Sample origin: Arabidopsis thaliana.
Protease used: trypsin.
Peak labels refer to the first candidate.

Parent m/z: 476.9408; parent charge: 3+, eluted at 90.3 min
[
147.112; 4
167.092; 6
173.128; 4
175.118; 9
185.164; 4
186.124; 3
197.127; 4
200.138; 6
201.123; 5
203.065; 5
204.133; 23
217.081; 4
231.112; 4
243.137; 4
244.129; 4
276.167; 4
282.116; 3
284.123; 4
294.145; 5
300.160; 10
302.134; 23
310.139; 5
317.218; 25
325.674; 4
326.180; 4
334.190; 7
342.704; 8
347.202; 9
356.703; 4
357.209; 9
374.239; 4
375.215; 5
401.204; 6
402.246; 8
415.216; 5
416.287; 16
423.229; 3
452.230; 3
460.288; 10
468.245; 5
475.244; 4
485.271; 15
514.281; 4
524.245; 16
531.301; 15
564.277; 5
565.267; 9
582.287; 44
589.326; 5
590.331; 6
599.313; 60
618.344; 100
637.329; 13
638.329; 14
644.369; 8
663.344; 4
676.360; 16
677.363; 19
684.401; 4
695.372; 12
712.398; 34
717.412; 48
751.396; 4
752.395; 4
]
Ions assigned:
147.112,y(1)
204.133,y(2)
317.218,y(3)
416.287,y(4)
618.344,y(6)
717.412,y(7)
244.129,b(2)
357.209,b(3)
485.271,b(4)
243.137,b(4)++
599.313,b(5)
300.160,b(5)++
712.398,b(6)
356.703,b(6)++
186.124,y(2)-H2O
514.281,y(5)-NH3
468.245,b(4)-NH3
582.287,b(5)-NH3
695.372,b(6)-NH3
684.401,a(6)
203.065,int SD
284.123,int VSD-H2O
302.134,int VSD
401.204,int VSDV
415.216,int LVSD
Possible sequences:
#1 KDLQNLVSDVLGK [0.99]
Formula: C62H109N17O21; Error: +1.5 ppm; Matched intensity: 64%; Cleavages seen: 10 of 12; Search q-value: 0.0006; Order not shown by the fragments: K1-D2, S8-D9